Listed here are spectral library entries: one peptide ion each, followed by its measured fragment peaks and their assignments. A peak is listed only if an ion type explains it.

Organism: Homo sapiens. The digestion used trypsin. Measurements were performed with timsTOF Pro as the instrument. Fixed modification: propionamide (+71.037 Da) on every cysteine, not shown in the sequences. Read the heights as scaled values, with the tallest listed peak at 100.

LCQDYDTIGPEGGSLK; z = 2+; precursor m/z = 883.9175
[
#1 260.146  7% a2
#2 288.138  5% b2
#3 347.233  3% y3
#4 418.143  9% CQD internal
#5 461.274  16% y5
#6 531.225  18% b4
#7 687.367  26% y7
#8 694.297  3% b5
#9 731.340  8% y14-H2O(2+)
#10 744.390  100% y8
#11 809.315  8% b6
#12 818.858  3% y15-NH3(2+)
#13 857.480  25% y9
#14 875.399  10% parent-NH3(2+)
#15 910.363  14% b7
#16 958.516  16% y10
#17 1005.432  10% b8-H2O
#18 1023.449  3% b8
#19 1024.459  4% b8+i
#20 1073.548  15% y11
#21 1080.475  6% b9
#22 1236.600  15% y12
#23 1351.642  18% y13
#24 1462.678  5% y14-NH3
#25 1479.691  16% y14
#26 1653.741  13% y15
]
Est. probability: 99%